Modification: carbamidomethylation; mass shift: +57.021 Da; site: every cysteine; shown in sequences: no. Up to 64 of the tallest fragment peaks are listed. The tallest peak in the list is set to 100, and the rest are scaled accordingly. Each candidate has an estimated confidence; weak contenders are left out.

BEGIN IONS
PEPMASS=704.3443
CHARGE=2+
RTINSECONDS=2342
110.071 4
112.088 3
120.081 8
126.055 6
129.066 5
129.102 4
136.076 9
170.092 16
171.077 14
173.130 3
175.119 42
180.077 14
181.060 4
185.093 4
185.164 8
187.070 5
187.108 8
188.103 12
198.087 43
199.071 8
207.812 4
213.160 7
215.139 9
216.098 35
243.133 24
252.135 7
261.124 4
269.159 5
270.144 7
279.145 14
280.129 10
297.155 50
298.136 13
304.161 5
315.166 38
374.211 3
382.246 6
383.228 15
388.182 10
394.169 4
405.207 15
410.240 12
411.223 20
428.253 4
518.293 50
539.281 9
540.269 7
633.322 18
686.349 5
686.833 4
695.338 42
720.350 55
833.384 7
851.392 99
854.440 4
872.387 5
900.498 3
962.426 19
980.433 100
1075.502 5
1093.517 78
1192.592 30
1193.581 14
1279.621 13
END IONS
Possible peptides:
1) QSVLEMSDITER: 99%
Error: +2.1 ppm | Intensity explained: 82% | Bond coverage: 11 of 11 | Precursor neutral mass: 1406.674 Da | Order not fixed by the main ion series: none
Peak identities:
mz,ion
175.119,y1
304.161,y2
405.207,y3
518.293,y4
633.322,y5
720.350,y6
851.392,y7
980.433,y8
1093.517,y9
1192.592,y10
1279.621,y11
216.098,b2
315.166,b3
428.253,b4
388.182,y3-NH3
833.384,y7-H2O
962.426,y8-H2O
1075.502,y9-H2O
198.087,b2-H2O
199.071,b2-NH3
297.155,b3-H2O
298.136,b3-NH3
410.240,b4-H2O
411.223,b4-NH3
539.281,b5-H2O
540.269,b5-NH3
872.387,b8-H2O
188.103,a2
695.338,precursor-H2O++
185.164,internal VL-CO
187.108,internal SV
213.160,internal VL
215.139,internal IT
243.133,internal LE
112.088,imm(R-NH3)

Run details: The peptides come from proteins digested with trypsin. Spectra were recorded on Q Exactive using HCD fragmentation.